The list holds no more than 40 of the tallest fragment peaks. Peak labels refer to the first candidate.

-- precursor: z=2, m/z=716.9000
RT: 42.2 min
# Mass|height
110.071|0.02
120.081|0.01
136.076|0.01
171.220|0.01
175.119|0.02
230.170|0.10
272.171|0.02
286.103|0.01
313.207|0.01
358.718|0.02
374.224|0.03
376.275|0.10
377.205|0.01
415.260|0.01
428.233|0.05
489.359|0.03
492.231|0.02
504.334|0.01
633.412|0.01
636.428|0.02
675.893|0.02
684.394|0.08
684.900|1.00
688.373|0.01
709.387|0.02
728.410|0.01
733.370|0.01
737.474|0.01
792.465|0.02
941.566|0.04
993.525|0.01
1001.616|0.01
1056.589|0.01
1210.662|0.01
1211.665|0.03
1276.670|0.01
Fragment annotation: 376.28: y1, 489.36: y2, 636.43: y3, 737.47: y4, 941.57: y6, 1056.59: y7, 377.21: b1, 492.23: b2, 428.23: b2-CH4SO, 733.37: b5-CH4SO, 993.53: b7-CH4SO, 684.90: p-CH4SO^2, 120.08: imm. F, 230.17: cleaved tag
Peptide call: [TMT6plex]-M[Oxidation]DGFTFIK[TMT6plex] 0.90
Modified residues: a TMT 6/10/11-plex tag on the N-terminus, oxidation on M1 and a TMT 6/10/11-plex tag on K8; Molecular formula: C61[13C]8H107N11[15N]2O17S; Calculated mass: 1431.7838 Da; Mass error: +1.2 ppm; Share of listed intensity explained: 77%; Cleavages seen: 6 of 7; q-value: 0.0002; Species: Oceanidesulfovibrio marinus; Stretches of unproven order: G3-F4

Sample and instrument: In terms of species, the sample is from Oceanidesulfovibrio marinus. Experimental condition: run type: fraction series; strain: CS1; material: cells. The digestion used trypsin. Acquisition details: instrument Q Exactive Plus, fragmentation HCD.